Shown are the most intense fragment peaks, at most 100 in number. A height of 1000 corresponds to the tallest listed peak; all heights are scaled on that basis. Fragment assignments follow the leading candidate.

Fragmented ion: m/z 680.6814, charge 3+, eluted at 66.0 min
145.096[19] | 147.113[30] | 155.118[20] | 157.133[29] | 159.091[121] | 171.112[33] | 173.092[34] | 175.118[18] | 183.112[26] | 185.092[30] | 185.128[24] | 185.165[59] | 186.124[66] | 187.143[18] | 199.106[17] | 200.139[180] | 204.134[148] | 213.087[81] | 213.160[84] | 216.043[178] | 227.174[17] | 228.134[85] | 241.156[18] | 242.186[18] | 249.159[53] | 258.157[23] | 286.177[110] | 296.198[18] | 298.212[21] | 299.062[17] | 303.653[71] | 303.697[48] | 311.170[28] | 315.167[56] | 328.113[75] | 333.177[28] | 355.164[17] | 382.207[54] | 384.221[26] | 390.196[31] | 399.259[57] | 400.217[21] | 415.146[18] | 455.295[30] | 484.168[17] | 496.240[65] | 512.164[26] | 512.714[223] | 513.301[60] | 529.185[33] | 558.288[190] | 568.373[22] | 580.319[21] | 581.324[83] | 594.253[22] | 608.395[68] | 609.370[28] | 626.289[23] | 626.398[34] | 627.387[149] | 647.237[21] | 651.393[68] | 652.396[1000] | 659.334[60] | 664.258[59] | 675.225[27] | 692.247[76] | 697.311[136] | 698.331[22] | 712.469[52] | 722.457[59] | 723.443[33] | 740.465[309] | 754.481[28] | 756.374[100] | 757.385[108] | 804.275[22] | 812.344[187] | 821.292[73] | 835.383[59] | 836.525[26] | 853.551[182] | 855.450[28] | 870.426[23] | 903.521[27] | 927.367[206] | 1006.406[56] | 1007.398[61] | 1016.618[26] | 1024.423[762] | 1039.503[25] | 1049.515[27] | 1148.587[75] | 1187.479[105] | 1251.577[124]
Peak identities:
147.113: y1
204.134: y2
333.177: y3
496.240: y4
697.311: y6
812.344: y7
927.367: y8
1024.423: y9
512.714: y9++
1187.479: y10
594.253: y10++
455.295: b4
627.387: b6
740.465: b7
853.551: b8
1016.618: b9
186.124: y2-H2O
315.167: y3-H2O
1006.406: y9-H2O
1007.398: y9-NH3
698.331: y12-H2O++
609.370: b6-H2O
722.457: b7-H2O
723.443: b7-NH3
836.525: b8-NH3
712.469: a7
286.177: internal ITA
298.212: internal AIL
328.113: internal PDD
399.259: internal ITAI
400.217: internal NITA
415.146: internal PDDS
529.185: internal PDDSN
Top hit: VKNITAILYPDDSNYEGK
ID confidence: near certain, 99%
Not ruled out: none close
Calculated monoisotopic mass: 2039.0211 Da
Error: +0.6 ppm
Backbone bonds with an ion: 12 of 17
Taxon: Streptococcus mutans
Observed mass: 2039.022 Da
Order not fixed by the main ion series: V1-I4, T5-A6, S13-N14
Probably co-isolated: IKAVEENAPGKLVLVTAINPTPAGEGK, charge 4, m/z 679.89; its peaks: b2 242.186, y4 390.196, y6 558.288, y7 659.334, y9 870.426

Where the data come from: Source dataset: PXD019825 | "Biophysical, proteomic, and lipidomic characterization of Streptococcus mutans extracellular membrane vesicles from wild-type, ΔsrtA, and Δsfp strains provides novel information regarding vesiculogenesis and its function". The origin of the sample is Streptococcus mutans serotype C. Recorded for this sample: material: cytoplasmic membrane; medium: Terleckyj defined medium; genotype: wild type. Digestion was done with trypsin. Instrument | Q Exactive HF.